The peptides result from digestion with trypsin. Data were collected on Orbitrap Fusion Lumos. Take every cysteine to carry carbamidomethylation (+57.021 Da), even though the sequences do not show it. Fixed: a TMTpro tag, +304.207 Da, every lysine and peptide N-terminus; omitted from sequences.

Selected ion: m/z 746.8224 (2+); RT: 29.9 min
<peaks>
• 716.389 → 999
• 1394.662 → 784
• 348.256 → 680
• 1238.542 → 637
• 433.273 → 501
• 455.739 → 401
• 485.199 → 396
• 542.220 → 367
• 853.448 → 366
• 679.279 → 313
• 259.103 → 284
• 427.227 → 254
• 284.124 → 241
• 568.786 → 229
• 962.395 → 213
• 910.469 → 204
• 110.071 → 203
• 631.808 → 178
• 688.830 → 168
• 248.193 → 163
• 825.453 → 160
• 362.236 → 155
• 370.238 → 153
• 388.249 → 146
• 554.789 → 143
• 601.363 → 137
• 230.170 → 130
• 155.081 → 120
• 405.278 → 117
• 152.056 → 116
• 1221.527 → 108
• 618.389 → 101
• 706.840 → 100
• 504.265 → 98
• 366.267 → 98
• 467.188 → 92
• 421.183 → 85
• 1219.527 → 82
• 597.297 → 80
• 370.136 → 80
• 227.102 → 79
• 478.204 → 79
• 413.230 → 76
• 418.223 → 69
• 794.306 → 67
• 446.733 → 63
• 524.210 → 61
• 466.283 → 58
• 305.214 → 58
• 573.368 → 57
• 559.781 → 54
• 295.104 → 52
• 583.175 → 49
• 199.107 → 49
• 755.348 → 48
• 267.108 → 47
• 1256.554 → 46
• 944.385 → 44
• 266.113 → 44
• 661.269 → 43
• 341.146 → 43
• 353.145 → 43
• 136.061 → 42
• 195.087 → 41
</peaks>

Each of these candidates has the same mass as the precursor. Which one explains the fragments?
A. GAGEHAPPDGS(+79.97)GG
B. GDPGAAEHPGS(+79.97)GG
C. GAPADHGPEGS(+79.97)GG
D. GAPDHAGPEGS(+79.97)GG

Choice C, GAPADHGPEGS(+79.97)GG.

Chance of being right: 99%
Fragment matches: H immonium 110.071, int GP 155.081, int HG 195.087, int PE-CO 199.107, int PE 227.102, y4-H3PO4 259.103, int PAD 284.124, cleaved tag 305.214, int GPEG 341.146, b1 362.236, a2 405.278, b6-H2O²⁺ 418.223, int PADH 421.183, b6²⁺ 427.227, b2 433.273, b7-H2O²⁺ 446.733, b7²⁺ 455.739, int PADHG 478.204, y6-H3PO4 485.199, b8²⁺ 504.265, y7-H3PO4 542.220, b9-H2O²⁺ 559.781, b9²⁺ 568.786, a4 573.368, y6 583.175, b10²⁺ 597.297, b4 601.363, b11-H3PO4²⁺ 631.808, y8-H3PO4 679.279, b5 716.389, y9-H3PO4 794.306, a6 825.453, b6 853.448, b7 910.469, y11-H3PO4 962.395